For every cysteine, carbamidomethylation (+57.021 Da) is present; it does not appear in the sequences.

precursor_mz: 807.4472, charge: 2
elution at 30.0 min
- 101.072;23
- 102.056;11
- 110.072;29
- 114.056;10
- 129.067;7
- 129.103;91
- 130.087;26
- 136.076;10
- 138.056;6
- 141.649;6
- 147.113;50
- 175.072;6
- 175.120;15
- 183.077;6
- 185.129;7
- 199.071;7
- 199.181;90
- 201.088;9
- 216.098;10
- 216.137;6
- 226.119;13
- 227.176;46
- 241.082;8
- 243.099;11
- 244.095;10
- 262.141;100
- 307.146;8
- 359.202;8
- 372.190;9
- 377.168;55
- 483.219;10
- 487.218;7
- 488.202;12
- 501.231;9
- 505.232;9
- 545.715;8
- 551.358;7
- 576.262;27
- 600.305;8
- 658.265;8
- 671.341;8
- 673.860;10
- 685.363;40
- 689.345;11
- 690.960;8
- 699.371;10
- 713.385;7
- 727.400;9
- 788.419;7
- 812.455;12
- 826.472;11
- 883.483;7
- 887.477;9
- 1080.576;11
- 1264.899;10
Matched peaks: y1 +K (147.113) | y2 +D (262.141) | y3 +N(deam) (377.168) | y4 +Q (505.232) | y5 +A (576.262) | y6 +I (689.345) | y7 +V (788.419) | b2 +II (227.176) | b7 (727.400) | b8 +V (826.472) | y1-H2O (129.103) | y1-NH3 (130.087) | y4-H2O (487.218) | y4-NH3 (488.202) | y6-H2O (671.341) | a2 (199.181) | int. AG (129.067) | int. IA (185.129) | int. QN(deam)-CO (216.098) | int. QN(deam) (244.095) | int. AGDK (372.190) | imm Q (101.072) | imm E (102.056)
Top candidate: IIAGDKEVVIAQN(deam)DK
P(correct): 0.99
Next best: none
PTMs: deamidation on N13
Molecular formula: C70H120N18O25
Precursor error: +7.8 ppm
Intensity explained: 66%
Backbone bonds with an ion: 9 of 14
From protein: Protein transport protein Sec31A (SEC31A, O94979)
Location: 106-120
Neutral mass: 1612.880 Da

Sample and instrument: The origin of the sample is Homo sapiens. Experimental condition: strain: HUVEC (primary human umbilical vein endothelial cells); material: endothelial cells; treatment: interleukin 1-beta; extract: cytoplasmic fraction; method: Q Exactive, data-dependent acquisition, label-free. Proteolytic enzyme: trypsin. The data were collected using HCD fragmentation.